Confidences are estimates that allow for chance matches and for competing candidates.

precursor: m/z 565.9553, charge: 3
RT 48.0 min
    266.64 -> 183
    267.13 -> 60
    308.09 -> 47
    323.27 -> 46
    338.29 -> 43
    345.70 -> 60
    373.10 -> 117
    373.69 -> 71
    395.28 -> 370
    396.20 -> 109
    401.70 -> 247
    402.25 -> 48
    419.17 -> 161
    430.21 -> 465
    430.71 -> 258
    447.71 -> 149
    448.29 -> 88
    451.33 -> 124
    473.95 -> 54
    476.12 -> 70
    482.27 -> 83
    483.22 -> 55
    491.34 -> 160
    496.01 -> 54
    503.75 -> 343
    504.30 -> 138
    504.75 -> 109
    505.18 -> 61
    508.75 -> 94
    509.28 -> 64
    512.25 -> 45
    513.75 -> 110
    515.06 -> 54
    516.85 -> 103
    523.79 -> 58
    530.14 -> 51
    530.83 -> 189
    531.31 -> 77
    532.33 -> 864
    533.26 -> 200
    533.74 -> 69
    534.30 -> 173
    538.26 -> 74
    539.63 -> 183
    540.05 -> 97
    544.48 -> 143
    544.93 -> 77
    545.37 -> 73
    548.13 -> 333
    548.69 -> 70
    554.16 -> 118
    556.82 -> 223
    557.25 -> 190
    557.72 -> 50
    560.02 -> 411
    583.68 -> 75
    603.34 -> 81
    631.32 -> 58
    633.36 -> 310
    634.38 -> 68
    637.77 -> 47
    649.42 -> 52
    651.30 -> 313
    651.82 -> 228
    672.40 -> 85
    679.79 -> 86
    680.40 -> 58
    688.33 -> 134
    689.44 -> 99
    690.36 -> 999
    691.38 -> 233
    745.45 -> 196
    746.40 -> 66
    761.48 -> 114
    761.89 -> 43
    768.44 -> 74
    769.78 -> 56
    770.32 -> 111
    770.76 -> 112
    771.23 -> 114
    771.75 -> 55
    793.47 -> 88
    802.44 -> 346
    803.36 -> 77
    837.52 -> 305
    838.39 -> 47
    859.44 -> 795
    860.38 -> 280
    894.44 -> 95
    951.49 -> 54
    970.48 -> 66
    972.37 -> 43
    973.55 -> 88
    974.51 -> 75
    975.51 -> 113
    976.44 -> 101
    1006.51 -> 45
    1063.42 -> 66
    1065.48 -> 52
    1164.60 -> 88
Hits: {"(tmtpro)-GEAAGFGGGGVHGYR": "99%"}
Modifications: a TMTpro tag on the N-terminus
Mass error: -0.5 ppm
Bonds covered: 12 of 14
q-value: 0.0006
Order not shown by the fragments: G1-E2
Ions assigned:
690.36	b5
532.33	y4
859.44	y9
430.21	y9^2
560.02	p-H2O^3
395.28	y3
802.44	y8
503.75	y10^2
651.30	b12^2
633.36	b4
837.52	b6
860.38	y9 iso1
401.70	y8^2
691.38	b5 iso1
533.26	y4 iso1
745.45	y7
266.64	y4^2
491.34	b2
447.71	b7^2
688.33	y6
761.48	b14^2
396.20	y3 iso1
894.44	b7
1164.60	b11
679.79	b13^2
672.40	b5-H2O
603.34	y13^2
803.36	y8 iso1
634.38	b4 iso1
746.40	y7 iso1
631.32	y5
951.49	b8
1065.48	b10
838.39	b6 iso1
1006.51	y10
338.29	y2

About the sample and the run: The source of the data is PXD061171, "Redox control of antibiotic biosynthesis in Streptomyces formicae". The sample is from Streptomyces formicae. Recorded for this sample: material: whole-cell biomass; medium: SFM agar; time: 5 days growth. The digest was prepared with trypsin. Fragmentation was carried out by CID, with Orbitrap Eclipse as the instrument. Fragment masses are of low resolution, good to about 0.5 m/z.